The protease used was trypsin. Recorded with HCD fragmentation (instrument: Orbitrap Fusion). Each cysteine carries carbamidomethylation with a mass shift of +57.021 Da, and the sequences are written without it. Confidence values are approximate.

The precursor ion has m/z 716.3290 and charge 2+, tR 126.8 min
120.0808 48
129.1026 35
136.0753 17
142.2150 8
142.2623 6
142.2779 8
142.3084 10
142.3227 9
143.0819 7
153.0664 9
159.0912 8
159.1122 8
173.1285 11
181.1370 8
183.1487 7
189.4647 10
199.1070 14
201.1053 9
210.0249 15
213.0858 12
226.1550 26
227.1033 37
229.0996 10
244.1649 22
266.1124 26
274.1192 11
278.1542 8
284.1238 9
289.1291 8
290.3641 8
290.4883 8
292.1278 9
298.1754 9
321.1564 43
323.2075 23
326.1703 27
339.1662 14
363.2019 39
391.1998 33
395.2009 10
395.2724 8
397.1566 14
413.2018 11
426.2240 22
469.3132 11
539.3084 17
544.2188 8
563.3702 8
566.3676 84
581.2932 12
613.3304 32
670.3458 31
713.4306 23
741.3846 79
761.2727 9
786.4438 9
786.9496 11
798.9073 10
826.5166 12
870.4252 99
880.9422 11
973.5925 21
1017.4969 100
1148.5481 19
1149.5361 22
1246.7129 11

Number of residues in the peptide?
12 residues.

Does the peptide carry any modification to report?
Yes. Present: a heavy SILAC label on R12.

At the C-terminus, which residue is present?
Residue: arginine (R).

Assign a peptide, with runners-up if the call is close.
EGPMFEAMIMNR(+6) (confident, 99%)

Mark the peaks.
- 120.0808: F immonium
- 181.1370: y(1)
- 266.1124: b(3)-H2O
- 278.1542: y(2)-NH3
- 284.1238: b(3)
- 397.1566: b(4)-H2O
- 426.2240: y(3)
- 539.3084: y(4)
- 544.2188: b(5)-H2O
- 670.3458: y(5)
- 741.3846: y(6)
- 870.4252: y(7)
- 1017.4969: y(8)
- 1148.5481: y(9)

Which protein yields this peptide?
U2 snRNP-associated SURP motif-containing protein (U2SURP, O15042), residues 441 to 452.